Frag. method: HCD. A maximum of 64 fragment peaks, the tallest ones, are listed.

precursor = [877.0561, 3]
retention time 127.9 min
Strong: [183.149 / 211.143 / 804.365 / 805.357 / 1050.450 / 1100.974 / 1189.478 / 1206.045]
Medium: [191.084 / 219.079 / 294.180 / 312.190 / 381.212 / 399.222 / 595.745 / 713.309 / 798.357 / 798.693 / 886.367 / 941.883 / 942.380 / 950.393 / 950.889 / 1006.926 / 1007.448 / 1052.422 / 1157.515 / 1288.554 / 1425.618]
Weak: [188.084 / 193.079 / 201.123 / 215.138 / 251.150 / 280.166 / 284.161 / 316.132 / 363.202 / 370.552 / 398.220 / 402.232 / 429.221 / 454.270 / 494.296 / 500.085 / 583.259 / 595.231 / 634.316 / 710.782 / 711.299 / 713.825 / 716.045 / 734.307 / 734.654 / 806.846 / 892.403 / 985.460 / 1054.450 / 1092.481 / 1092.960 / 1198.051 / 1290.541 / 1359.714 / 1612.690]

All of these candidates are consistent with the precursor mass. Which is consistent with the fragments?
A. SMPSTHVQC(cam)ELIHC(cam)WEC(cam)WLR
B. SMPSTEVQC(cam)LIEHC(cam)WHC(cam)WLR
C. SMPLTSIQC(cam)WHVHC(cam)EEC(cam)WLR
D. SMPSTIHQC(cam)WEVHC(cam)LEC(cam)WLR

SMPLTSIQC(cam)WHVHC(cam)EEC(cam)WLR, listed as C. Matched b and y ion counts: 5 for A, 5 for B, 17 for C and 6 for D.

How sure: 0.99
Peak labels: 183.149 (internal PL-28), 191.084 (a2), 201.123 (internal SI), 211.143 (internal PL), 215.138 (internal LT), 219.079 (b2), 294.180 (internal PLT-18), 312.190 (internal PLT), 316.132 (b3), 399.222 (internal PLTS), 429.221 (b4), 634.316 (y4), 713.309 (y10^2), 804.365 (y18^3), 886.367 (y12^2), 892.403 (y6), 941.883 (y13-17^2), 942.380 (y13-17^2 M+1), 950.393 (y13^2), 950.889 (y13^2 M+1), 1006.926 (y14^2), 1050.450 (y15^2), 1052.422 (y7), 1100.974 (y16^2), 1157.515 (y17^2), 1189.478 (y8), 1206.045 (y18^2), 1288.554 (y9), 1425.618 (y10)